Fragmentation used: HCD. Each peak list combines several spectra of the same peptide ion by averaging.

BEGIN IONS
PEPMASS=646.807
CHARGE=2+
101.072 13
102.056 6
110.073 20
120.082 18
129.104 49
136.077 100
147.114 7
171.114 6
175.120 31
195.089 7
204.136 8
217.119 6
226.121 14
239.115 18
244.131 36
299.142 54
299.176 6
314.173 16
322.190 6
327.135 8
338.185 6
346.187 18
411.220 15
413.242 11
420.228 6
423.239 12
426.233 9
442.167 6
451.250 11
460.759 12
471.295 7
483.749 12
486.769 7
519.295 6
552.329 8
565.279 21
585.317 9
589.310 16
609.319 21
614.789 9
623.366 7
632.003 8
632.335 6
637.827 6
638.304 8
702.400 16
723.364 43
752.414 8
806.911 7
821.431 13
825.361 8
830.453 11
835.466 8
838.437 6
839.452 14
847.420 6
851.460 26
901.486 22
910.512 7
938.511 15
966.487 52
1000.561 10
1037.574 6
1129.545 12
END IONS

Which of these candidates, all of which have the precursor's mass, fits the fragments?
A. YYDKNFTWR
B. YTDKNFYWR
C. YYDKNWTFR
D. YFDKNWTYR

The answer is C. Matched b and y ions by option: 11 for A, 3 for B, 13 for C and 4 for D.

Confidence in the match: 0.99
Explained peaks:
175.120: y1 +R
322.190: y2 +F
423.239: y3 +T
609.319: y4 +W
723.364: y5 +N
851.460: y6 +K
426.233: y6++
966.487: y7 +D
483.749: y7++
1129.545: y8 +Y
565.279: y8++
327.135: b2 +YY
442.167: b3 +D
299.142: a2
638.304: parent-NH3++
244.131: int DK
120.082: immonium F
136.077: immonium Y